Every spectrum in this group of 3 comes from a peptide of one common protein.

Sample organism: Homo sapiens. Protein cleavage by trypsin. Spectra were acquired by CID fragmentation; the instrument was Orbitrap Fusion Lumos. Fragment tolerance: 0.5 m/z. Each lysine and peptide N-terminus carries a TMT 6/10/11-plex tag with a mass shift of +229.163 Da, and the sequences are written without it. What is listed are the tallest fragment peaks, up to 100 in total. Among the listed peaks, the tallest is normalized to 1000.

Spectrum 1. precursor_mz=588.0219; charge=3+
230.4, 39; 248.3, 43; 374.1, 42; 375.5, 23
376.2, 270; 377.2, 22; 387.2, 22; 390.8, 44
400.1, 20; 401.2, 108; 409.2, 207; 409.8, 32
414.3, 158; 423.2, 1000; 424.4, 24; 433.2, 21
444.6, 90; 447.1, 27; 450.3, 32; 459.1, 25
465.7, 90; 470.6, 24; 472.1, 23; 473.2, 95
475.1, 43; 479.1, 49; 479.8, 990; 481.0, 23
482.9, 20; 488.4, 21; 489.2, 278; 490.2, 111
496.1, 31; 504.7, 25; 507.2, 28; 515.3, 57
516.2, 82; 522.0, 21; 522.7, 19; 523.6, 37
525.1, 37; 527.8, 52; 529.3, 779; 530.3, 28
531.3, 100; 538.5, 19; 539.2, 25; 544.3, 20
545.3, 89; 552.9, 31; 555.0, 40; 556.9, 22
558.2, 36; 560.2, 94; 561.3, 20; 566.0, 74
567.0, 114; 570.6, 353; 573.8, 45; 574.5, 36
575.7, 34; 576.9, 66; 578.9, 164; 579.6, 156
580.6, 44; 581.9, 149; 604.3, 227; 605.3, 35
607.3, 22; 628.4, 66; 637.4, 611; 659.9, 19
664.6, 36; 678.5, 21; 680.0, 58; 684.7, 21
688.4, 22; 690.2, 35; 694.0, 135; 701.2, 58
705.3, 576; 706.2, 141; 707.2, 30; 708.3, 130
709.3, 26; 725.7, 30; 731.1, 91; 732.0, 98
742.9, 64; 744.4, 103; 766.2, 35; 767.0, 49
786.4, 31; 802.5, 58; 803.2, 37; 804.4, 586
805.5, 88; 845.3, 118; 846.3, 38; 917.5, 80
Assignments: y1 +K = 376.2, y2 +I = 489.2, y3 +D = 604.3, y4 +T = 705.3, y5 +V = 804.4, y6 +I = 917.5, b3 +TLY = 607.3, b4 +T = 708.3, b5 +H = 845.3, b5^2 = 423.2, b6^2 +I = 479.8, b7^2 +V = 529.3, b9^2 +TD = 637.4, b10^2 +I = 694.0, b5-18^2 = 414.3, b8-18^2 = 570.6, p-18^3 = 581.9, y1 iso1 = 377.2, y2 iso1 = 490.2, y3 iso1 = 605.3, y4 iso1 = 706.2, b4 iso1 = 709.3, y5 iso1 = 805.5, b5 iso1 = 846.3
Plausible peptides:
1. TLYTHIVTDIK (0.99)

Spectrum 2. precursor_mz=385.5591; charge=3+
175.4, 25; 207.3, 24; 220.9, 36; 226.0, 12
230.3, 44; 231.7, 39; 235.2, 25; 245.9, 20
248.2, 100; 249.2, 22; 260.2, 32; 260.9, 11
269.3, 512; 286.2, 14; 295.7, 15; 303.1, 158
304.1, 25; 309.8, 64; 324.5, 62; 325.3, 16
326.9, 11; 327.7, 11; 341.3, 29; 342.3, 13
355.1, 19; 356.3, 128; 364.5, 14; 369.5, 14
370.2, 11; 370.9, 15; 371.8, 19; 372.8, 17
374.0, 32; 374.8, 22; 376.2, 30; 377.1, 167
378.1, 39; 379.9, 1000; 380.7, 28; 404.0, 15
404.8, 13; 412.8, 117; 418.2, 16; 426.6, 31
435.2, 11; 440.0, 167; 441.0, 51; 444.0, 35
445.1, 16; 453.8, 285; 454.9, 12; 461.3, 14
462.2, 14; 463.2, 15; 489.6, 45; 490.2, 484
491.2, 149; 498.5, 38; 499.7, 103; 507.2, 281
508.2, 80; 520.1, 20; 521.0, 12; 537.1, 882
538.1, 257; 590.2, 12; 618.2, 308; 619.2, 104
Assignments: y2 +QR = 303.1, y3 +H = 440.0, y4 +P = 537.1, y4^2 = 269.3, b1 +F = 377.1, b2 +L = 490.2, b3 +Q = 618.2, b5^2 +PH = 426.6, b1 iso1 = 378.1, y3 iso1 = 441.0, b2 iso1 = 491.2, y4 iso1 = 538.1, b3 iso1 = 619.2
Plausible peptides:
1. FLQPHQR (0.99)

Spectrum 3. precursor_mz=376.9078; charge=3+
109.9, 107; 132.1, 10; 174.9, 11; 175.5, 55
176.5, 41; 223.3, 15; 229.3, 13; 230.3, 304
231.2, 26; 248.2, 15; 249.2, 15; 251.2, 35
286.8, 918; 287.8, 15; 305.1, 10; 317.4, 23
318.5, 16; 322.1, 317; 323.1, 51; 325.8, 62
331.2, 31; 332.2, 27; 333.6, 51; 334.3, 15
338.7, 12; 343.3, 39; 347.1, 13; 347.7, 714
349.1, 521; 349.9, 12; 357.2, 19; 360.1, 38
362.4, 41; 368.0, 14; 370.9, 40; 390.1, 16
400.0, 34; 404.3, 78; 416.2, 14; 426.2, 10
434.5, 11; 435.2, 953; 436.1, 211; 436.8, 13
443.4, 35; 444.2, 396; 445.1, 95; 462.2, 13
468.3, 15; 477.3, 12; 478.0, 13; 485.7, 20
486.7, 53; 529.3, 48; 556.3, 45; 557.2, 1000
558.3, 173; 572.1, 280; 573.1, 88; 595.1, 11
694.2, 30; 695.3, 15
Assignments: y2 +FR = 322.1, y3 +L = 435.2, y4 +H = 572.1, y4^2 = 286.8, y5^2 +I = 343.3, b1 +T = 331.2, b2 +L = 444.2, b3 +I = 557.2, b4 +H = 694.2, b4^2 = 347.7, b5^2 +L = 404.3, a3 = 529.3, imm(H) = 109.9, y3 iso1 = 436.1, b2 iso1 = 445.1, b3 iso1 = 558.3, y4 iso1 = 573.1, b4 iso1 = 695.3
Plausible peptides:
1. TLIHLFR (0.99)

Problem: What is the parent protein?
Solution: Protein SDA1 homolog (SDAD1, Q9NVU7).

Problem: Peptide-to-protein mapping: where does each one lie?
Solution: TLYTHIVTDIK (136-146), FLQPHQR (342-348), TLIHLFR (434-440).

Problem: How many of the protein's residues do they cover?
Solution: Coverage by residue: 25 of 687 (4%).